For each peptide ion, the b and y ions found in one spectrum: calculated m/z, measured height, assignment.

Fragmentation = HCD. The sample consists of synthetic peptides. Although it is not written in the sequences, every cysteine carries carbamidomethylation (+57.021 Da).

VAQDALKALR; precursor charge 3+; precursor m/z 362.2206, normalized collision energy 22
171.113 6 b2
175.119 1 y1
336.232 3 y6^2
359.240 4 y3
393.745 5 y7^2
457.775 27 y8^2
487.335 5 y4
493.293 100 y9^2
600.419 2 y5
671.456 2 y6
786.483 5 y7

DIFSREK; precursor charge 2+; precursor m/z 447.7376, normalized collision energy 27
147.113 6 y1
229.118 17 b2
333.682 27 y5^2
376.187 1 b3
390.224 19 y6^2
432.257 3 y3
519.289 25 y4
619.320 1 b5
666.357 100 y5
748.362 4 b6

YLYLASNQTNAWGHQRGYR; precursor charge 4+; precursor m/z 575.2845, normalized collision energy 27
175.119 6 y1
277.155 71 b2
408.715 5 y6^2
437.226 8 y7^2
440.218 17 b3
491.908 3 y12^3
529.922 7 y13^3
530.265 29 y8^2
558.933 14 y14^3
565.784 33 y9^2
582.612 20 y15^3
622.805 58 y10^2
624.339 5 b5
673.329 65 y11^2
674.661 16 y17^3
712.356 3 y18^3
737.358 26 y12^2
794.380 26 y13^2
837.896 51 y14^2
873.414 100 y15^2
874.413 24 b15^2
929.956 15 y16^2

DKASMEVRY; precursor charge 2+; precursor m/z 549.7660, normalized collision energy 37
182.081 9 y1
244.129 18 b2
315.166 16 b3
338.182 8 y2
402.198 3 b4
437.251 41 y3
492.253 6 y8^2
566.293 12 y4
697.334 18 y5
784.366 70 y6
855.403 100 y7

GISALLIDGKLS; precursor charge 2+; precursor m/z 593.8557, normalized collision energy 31
106.050 18 y1
171.113 59 b2
219.134 23 y2
258.145 38 b3
329.182 83 b4
347.229 14 y3
373.226 2 y7^2
404.250 52 y4
429.768 2 y8^2
442.266 77 b5
519.277 70 y5
555.350 44 b6
632.361 100 y6
668.434 12 b7
745.445 90 y7
783.461 4 b8
840.483 5 b9
858.529 36 y8
929.567 14 y9
968.578 9 b10
1016.599 41 y10
1081.662 7 b11

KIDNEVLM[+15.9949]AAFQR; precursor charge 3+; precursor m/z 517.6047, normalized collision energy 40
175.119 32 y1
225.627 1 y3^2
242.186 3 b2
300.653 3 b5^2
303.178 15 y2
350.187 3 b6^2
357.213 8 b3
370.181 2 y6^2
406.729 2 b7^2
450.246 50 y3
471.256 6 b4
521.283 52 y4
592.320 100 y5
600.299 50 b5
699.367 43 b6
739.356 22 y6
812.451 25 b7
852.440 6 y7
959.487 2 b8